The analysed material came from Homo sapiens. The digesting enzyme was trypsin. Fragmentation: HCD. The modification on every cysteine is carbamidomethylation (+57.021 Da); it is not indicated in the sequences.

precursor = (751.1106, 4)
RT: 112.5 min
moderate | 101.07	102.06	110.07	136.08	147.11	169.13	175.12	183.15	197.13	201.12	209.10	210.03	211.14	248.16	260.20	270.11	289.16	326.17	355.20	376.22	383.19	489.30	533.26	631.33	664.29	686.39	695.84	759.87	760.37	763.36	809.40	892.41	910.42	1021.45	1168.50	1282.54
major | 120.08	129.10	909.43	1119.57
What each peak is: 147.11 y1+; 260.20 y2+; 664.29 y5+; 763.36 y6+; 892.41 y7+; 1021.45 y8+; 1168.50 y9+; 1282.54 y10+; 209.10 b2+; 533.26 b9++; 631.33 b11++; 695.84 b12++; 759.87 b13++; 809.40 b14++; 129.10 y1-H2O+; 326.17 internal PVE; 101.07 imm Q; 102.06 imm E; 110.07 imm H; 120.08 imm F; 760.37 b13++ isotope
Rank 1: HALEEEEKVPVEQVTNFEEVCDEIK with an M+1 precursor, highly likely
Molecular formula: C129H202N32O48S | Calculated monoisotopic mass: 2999.4070 Da | Intensity explained: 54% | Bond coverage: 14 of 24 | Measured neutral mass: 3000.413 Da (M+1 peak) | Order not fixed by the main ion series: H1-A2, L3-V9, P10-V11, C21-E23